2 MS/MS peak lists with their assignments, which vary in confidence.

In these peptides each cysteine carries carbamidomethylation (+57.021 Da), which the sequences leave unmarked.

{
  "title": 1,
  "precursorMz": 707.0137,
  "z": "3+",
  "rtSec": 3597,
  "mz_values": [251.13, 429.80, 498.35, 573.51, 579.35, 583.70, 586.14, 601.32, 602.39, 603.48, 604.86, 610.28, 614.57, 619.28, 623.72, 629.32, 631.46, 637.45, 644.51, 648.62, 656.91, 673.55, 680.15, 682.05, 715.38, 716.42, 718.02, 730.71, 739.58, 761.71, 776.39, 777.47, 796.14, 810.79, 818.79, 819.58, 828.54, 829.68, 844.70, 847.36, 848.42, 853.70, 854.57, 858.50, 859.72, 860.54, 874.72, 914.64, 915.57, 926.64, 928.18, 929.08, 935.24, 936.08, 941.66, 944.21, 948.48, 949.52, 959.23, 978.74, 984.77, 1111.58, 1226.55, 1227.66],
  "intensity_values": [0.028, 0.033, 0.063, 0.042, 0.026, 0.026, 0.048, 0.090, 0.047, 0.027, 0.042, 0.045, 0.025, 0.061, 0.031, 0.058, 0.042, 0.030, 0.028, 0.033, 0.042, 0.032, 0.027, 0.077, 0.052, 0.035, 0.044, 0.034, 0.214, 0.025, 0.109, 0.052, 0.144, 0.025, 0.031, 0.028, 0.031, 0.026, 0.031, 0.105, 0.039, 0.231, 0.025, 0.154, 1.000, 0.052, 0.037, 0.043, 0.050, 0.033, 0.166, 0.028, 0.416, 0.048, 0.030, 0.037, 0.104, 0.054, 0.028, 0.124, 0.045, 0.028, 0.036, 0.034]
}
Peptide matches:
#1 YSYDLN(deam)GNLHLLNPGNSAR, 0.80
#2 YSYDLNGN(deam)LHLLNPGNSAR, 0.15
The fragments leave the site open.
Matched peaks (top candidate): 601.32 y6 | 715.38 y7 | 941.66 y9 | 682.05 y13^2+ | 739.58 y14^2+ | 796.14 y15^2+ | 853.70 y16^2+ | 935.24 y17^2+ | 978.74 y18^2+ | 251.13 b2 | 928.18 b8 | 602.39 y6 iso1 | 929.08 b8 iso1

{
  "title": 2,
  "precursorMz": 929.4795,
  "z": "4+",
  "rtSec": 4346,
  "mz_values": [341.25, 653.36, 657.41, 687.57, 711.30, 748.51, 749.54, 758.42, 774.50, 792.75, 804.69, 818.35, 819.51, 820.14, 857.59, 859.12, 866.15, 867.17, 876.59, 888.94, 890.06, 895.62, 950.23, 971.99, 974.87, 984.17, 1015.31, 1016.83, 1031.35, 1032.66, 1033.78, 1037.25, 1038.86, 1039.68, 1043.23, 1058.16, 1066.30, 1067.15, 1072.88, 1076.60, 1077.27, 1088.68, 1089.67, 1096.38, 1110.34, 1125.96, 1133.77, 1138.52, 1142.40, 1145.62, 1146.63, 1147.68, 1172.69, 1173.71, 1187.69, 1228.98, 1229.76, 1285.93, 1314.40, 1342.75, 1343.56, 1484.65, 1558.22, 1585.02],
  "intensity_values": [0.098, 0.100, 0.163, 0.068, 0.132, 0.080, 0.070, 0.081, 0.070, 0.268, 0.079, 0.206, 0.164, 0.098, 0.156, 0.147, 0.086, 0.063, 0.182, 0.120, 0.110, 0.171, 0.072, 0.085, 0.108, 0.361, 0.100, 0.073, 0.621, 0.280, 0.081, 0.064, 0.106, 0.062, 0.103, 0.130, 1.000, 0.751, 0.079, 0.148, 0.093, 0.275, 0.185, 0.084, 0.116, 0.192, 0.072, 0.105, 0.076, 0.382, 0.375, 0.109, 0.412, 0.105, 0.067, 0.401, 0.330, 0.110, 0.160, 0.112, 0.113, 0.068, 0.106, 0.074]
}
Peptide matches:
#1 VPITQN(deam)PCPPLKECPPCAAPDLLGGPSVFIFPPK, 0.35
#2 VPITQNPCPPLKECPPCAAPDLLGGPSVFIFPPK with an M+1 precursor, 0.15
#3 VPITQ(deam)NPCPPLKECPPCAAPDLLGGPSVFIFPPK, 0.15
#4 something else, 0.35
Matched peaks (top candidate): 341.25 y3 | 748.51 y6 | 1088.68 y10 | 1145.62 y11 | 792.75 y15^2+ | 818.35 b14^2+ | 1066.30 b19^2+ | 1172.69 b21^2+ | 1228.98 b22^2+ | 1285.93 b23^2+ | 1314.40 b24^2+ | 1342.75 b25^2+ | 1484.65 b28^2+ | 1558.22 b29^2+ | 1031.35 b18^2+ or y9 | 1089.67 y10 iso1

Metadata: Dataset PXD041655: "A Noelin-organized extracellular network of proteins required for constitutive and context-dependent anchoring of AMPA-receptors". The study covers Mus musculus and Rattus norvegicus. Recorded for this sample: method: Orbitrap Elite, nanoLC-MS/MS, CID top-10, positive; genotype: Noelin-1 knockout; treatment: affinity purification with anti-Noelin-1 antibody (commercial). The digesting enzyme was trypsin. Fragmentation | CID. Fragment tolerance: 0.5 m/z.